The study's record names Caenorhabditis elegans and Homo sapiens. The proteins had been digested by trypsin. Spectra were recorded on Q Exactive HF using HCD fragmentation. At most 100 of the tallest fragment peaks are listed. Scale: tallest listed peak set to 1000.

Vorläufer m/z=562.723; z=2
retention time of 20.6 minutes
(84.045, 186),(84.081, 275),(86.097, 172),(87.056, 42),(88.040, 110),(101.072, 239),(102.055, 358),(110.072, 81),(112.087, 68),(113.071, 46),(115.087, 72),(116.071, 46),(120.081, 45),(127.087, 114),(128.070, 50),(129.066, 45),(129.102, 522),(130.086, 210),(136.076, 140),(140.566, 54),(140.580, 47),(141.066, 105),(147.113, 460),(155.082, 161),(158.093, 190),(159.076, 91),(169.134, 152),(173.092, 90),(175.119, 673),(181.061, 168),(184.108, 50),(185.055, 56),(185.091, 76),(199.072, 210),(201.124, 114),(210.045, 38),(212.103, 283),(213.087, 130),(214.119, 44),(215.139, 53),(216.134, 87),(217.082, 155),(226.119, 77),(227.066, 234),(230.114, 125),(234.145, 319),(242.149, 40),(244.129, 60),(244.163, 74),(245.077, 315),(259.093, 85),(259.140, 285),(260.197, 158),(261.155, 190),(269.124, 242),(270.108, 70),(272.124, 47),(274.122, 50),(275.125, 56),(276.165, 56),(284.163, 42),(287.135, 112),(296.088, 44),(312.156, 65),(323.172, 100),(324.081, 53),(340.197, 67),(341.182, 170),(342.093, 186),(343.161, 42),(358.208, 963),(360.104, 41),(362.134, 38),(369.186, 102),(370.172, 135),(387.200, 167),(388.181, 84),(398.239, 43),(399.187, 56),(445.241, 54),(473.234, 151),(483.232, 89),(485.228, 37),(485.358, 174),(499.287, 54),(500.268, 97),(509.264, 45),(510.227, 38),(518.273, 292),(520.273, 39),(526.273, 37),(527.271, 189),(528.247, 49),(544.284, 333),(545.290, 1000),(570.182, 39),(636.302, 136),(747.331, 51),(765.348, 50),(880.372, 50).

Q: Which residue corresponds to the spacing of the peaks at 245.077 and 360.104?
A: Gap 115.027: aspartate (D), residue mass 115.027.

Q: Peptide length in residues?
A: A total of 9 residues.

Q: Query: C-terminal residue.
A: Lysine, written K.

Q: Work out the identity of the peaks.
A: imm(E-H2O) at 84.05, imm(K-NH3) at 84.08, imm(N) at 87.06, imm(D) at 88.04, a1+ at 102.06, y1-H2O+ at 129.10, y1-NH3+ at 130.09, imm(Y) at 136.08, y1+ at 147.11, a2+ at 217.08, b2-H2O+ at 227.07, y2-NH3+ at 244.13, b2+ at 245.08, y2+ at 261.16, y3-H2O+ at 340.20, y3-NH3+ at 341.18, b3-H2O+ at 342.09, y3+ at 358.21, b3+ at 360.10, y4+ at 473.23, y5+ at 636.30, y6-H2O+ at 747.33, y6+ at 765.35, y7+ at 880.37

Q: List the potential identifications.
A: EDDEYDPNK [very strong, 99%]

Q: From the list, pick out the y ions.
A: y1, y2, y3, y4, y5, y6 and y7.

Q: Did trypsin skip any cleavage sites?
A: No.